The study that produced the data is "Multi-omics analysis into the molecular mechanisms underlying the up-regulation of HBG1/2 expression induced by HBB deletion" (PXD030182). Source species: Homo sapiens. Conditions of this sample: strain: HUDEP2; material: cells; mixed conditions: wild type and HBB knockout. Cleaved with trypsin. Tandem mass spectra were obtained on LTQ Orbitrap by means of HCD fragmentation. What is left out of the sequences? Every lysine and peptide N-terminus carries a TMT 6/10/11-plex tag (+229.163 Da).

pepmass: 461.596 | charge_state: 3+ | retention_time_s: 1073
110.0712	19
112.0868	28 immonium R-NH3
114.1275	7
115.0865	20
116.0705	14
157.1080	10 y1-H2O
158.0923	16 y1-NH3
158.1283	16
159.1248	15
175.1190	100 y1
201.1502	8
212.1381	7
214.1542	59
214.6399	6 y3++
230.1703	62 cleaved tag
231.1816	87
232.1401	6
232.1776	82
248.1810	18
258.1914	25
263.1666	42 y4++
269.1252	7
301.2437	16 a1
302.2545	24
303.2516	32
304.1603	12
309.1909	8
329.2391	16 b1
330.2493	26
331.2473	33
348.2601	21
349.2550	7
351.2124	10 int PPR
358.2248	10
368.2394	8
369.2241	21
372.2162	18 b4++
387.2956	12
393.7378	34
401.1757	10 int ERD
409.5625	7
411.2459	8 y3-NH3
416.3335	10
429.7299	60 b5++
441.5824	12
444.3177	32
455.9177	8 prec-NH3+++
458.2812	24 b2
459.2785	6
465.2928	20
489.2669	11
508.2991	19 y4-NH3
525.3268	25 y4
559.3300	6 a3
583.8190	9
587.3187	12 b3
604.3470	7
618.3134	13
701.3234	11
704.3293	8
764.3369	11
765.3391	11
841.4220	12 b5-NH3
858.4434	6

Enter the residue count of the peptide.
9 residues.

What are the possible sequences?
VEERDPPRR
Confidence: 0.99
Next best: none found

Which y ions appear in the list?
y1, y3 and y4.

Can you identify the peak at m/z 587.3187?
The peak at m/z 587.3187 is b3: the first 3 residues (VEE), charge 1+.